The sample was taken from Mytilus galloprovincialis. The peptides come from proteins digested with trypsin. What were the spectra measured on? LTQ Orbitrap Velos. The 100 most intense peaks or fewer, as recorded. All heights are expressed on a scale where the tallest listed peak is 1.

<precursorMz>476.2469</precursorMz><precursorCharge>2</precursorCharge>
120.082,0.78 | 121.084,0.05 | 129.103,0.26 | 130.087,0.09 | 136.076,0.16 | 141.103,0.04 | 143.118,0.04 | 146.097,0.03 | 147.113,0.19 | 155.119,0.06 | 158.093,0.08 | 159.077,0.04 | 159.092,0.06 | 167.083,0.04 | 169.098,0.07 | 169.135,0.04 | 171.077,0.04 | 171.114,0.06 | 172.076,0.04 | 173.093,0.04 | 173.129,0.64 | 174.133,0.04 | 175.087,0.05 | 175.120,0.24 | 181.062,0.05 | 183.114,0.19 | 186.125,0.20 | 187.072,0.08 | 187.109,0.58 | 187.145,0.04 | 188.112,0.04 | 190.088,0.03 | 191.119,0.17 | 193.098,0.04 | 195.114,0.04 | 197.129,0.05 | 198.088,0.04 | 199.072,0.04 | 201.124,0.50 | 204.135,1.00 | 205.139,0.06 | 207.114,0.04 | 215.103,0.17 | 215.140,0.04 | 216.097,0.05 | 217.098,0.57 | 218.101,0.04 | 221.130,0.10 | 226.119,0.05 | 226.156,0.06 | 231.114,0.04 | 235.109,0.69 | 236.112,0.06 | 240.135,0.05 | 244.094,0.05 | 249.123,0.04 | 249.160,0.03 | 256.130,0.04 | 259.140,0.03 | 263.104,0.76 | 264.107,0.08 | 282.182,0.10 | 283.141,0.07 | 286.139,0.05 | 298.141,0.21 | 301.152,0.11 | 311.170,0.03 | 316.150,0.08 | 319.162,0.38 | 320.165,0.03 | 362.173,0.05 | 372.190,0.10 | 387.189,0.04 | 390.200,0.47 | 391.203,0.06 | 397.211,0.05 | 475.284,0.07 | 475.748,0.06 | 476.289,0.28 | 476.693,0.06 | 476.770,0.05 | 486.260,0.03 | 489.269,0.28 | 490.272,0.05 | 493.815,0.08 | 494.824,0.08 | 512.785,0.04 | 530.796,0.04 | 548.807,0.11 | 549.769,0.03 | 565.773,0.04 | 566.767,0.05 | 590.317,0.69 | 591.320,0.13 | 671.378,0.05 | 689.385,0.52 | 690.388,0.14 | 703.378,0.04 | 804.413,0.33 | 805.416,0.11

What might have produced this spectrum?
FDVTVADGK
P(correct): 99%
Next best: n/a

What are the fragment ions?
147.113 is y1, 204.135 is y2, 319.162 is y3, 390.200 is y4, 489.269 is y5, 590.317 is y6, 689.385 is y7, 804.413 is y8, 263.104 is b2, 362.173 is b3, 129.103 is y1-H2O, 130.087 is y1-NH3, 186.125 is y2-H2O, 187.109 is y2-NH3, 301.152 is y3-H2O, 372.190 is y4-H2O, 671.378 is y7-H2O, 235.109 is a2, 143.118 is int. VA-CO, 159.077 is int. AD-CO, 171.114 is int. VA, 173.129 is int. VT-CO, 183.114 is int. VT-H2O, 187.072 is int. AD, 201.124 is int. VT, 215.103 is int. DV, 244.094 is int. ADG, 286.139 is int. VAD, 298.141 is int. DVT-H2O, 316.150 is int. DVT, 387.189 is int. TVAD, 120.082 is immonium F, 121.084 is immonium F M+1, 174.133 is int. VT-CO M+1, 188.112 is y2-NH3 M+1, 205.139 is y2 M+1, 236.112 is a2 M+1, 264.107 is b2 M+1, 320.165 is y3 M+1, 391.203 is y4 M+1, 490.272 is y5 M+1, 591.320 is y6 M+1, 690.388 is y7 M+1, 805.416 is y8 M+1

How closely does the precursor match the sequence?
With a calculated m/z of 476.2427, the error comes to +8.8 ppm.